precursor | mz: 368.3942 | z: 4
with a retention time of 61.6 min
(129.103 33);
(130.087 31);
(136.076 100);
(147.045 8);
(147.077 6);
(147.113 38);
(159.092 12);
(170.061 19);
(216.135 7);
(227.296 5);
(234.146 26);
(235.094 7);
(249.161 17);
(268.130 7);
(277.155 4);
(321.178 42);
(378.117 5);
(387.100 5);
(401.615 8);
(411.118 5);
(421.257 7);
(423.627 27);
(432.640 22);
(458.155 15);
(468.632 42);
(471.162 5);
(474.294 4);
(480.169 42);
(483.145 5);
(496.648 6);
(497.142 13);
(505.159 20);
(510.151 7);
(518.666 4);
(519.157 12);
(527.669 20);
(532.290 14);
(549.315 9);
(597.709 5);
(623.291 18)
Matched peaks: y1-H2O (129.103), y1-NH3 (130.087), Y immonium (136.076), y1 (147.113), y2-H2O (216.135), y2 (234.146), a2 (249.161), b2 (277.155), y3 (321.178), y10^2 (597.709)
Top hit: YIC[+45.9877]DNQDTISSK with a calcium ion in place of two protons (+37.947 Da); the site is not settled
Certainty: about even
Other candidates: none

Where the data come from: In terms of species, the sample is from Arabidopsis thaliana. Conditions of this sample: strain: Col-0; material: seedlings, 7-day-old; extract: streptavidin pull-down of biotinylated proteins, on-bead trypsin digest. The peptides come from proteins digested with trypsin. Instrument: Orbitrap Exploris 480, HCD.